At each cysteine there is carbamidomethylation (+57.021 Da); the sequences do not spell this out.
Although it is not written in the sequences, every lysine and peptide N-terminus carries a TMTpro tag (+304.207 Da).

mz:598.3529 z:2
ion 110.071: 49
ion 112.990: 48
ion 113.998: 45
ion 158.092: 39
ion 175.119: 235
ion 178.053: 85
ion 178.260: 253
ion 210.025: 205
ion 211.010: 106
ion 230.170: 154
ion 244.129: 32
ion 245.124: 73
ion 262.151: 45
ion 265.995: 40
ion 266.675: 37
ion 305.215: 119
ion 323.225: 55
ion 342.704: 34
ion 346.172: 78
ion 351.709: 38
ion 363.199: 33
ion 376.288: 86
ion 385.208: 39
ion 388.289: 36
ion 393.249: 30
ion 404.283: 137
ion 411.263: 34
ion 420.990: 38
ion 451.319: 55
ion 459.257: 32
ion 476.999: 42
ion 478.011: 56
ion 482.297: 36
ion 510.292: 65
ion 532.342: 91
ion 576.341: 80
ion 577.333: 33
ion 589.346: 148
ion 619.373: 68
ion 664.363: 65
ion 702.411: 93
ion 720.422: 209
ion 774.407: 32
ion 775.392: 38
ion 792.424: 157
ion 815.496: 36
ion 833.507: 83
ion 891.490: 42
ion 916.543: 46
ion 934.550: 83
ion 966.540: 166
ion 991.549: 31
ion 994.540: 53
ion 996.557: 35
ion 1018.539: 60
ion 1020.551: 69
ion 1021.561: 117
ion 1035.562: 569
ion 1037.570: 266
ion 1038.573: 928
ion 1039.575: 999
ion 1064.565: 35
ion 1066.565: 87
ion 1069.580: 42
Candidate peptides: {"VQSTITSR": 0.99}
PTMs: only the fixed ones
Molecular formula: C44[13C]7H91N13[15N]2O17
Monoisotopic mass: 1194.6893 Da
Matched intensity: 28%
Bonds covered: 7 of 7
Protein: Inter-alpha-trypsin inhibitor heavy chain H2 (Itih2, Q61703)
Residues: 77-84
Organism: Mus musculus
Peaks accounted for: y1 (175.119); y2 (262.151); y3 (363.199); y5 (577.333); y6 (664.363); y7 (792.424); b1 (404.283); b2 (532.342); b3 (619.373); b4 (720.422); b5 (833.507); b6 (934.550); y1-NH3 (158.092); y2-NH3 (245.124); y3-NH3 (346.172); y4-NH3 (459.257); y7-H2O (774.407); y7-NH3 (775.392); b4-H2O (702.411); b5-H2O (815.496); b6-H2O (916.543); a1 (376.288); parent-H2O^2+ (589.346); intact tag (305.215)

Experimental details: The material is from Mus musculus. Sample conditions: material: heart. Digestion was done with trypsin. Acquired on Orbitrap Fusion Lumos with HCD.